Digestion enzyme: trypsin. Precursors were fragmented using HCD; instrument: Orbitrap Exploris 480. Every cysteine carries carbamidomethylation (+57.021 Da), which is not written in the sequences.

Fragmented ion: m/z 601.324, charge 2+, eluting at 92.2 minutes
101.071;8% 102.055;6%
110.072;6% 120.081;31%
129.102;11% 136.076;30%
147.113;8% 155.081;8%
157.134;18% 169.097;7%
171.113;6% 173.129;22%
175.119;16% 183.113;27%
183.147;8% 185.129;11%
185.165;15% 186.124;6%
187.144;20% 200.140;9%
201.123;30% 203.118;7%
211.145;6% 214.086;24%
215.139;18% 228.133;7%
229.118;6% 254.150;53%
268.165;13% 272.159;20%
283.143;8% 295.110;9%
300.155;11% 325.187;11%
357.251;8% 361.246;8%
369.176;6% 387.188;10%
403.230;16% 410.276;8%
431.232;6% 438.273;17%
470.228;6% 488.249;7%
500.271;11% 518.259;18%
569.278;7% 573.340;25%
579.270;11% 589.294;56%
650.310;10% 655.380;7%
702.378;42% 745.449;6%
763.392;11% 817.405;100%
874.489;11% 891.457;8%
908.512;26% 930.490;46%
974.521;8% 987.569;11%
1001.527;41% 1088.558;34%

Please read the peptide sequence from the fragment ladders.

Precursor record: m/z 601.324 | charge 2+ | neutral mass 1200.633 Da.

The y series is read from the C-terminus and starts from water plus a proton (19.018):
y1 175.119: +156.101 = R
y3 403.230: +228.111 = a mass that would fit D + L/I, or E + V, or M + P
y4 518.259: +115.029 = D
y5 589.294: +71.035 = A
y6 702.378: +113.084 = L/I
y7 817.405: +115.027 = D
y8 930.490: +113.085 = L/I
y9 1001.527: +71.037 = A
y10 1088.558: +87.031 = S
Taking the last y ion from MH+ leaves 113.08 = L/I

Starting from a proton (1.007), the b series reads from the N-terminus:
b2 201.123: +200.116 = a mass that would fit L/I + S, or T + V
b3 272.159: +71.036 = A
b5 500.271: +228.112 = a mass that would fit D + L/I, or E + V, or M + P

Combined: LSALDLAD{228.111}R. These steps give only the mass of each gap. L is written for L/I.

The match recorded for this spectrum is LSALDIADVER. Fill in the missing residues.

Gap 228.111 -> VE (228.111)
Whole peptide: calculated 1200.635 Da, measured 1200.633.

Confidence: near certain
Fragment annotation: {"817.41": "y7", "589.29": "y5", "254.15": "b3-H2O", "930.49": "y8", "702.38": "y6", "1001.53": "y9", "1088.56": "y10", "201.12": "b2", "183.11": "b2-H2O", "173.13": "a2", "272.16": "b3", "157.13": "internal-AL-CO", "518.26": "y4", "175.12": "y1", "403.23": "y3", "500.27": "b5", "185.13": "internal-AL", "300.16": "internal-ALD", "387.19": "internal-SALD", "102.06": "imm. E", "229.12": "internal-LD"}